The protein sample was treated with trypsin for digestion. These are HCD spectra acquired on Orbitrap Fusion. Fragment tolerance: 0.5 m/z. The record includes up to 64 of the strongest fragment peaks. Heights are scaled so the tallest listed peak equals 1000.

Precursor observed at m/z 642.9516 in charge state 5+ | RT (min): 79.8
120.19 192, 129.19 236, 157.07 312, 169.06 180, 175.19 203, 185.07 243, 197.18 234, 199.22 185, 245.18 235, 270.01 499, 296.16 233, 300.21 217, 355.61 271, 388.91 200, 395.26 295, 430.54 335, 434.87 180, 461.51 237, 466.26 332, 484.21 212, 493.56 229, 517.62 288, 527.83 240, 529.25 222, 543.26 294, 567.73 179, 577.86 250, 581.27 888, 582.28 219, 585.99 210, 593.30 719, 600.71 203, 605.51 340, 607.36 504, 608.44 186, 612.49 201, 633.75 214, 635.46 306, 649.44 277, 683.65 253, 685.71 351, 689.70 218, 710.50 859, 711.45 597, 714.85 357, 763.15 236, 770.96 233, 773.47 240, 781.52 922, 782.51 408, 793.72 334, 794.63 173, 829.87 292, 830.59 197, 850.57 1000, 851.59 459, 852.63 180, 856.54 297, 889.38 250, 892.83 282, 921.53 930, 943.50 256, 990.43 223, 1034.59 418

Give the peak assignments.
mz,ion
199.22,y3^2 +LHK
607.36,y5 +PL
793.72,y7 +GE
850.57,y8 +G
921.53,y9 +A
461.51,y9^2
1034.59,y10 +I
270.01,b2 +RL
466.26,b4 +PV
581.27,b5 +D
710.50,b6 +E
355.61,b6^2
781.52,b7 +A
605.51,b11^2
683.65,b12^2 +R
856.54,b15^2 +EC[Carbamidomethyl]G
990.43,b18^2 +APV
129.19,a1 or y1-H2O
582.28,b5 M+1
608.44,y5 M+1
782.51,b7 M+1
794.63,y7 M+1
851.59,y8 M+1

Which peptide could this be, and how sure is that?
{"RLPVDEALESVREC[Carbamidomethyl]GAPVVVIAGGEPLLHK": "99%"}

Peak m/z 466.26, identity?
m/z 466.26 corresponds to b4, i.e. the first 4 residues (RLPV), charge 1+.

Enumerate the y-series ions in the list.
y3, y5, y7, y8, y9 and y10.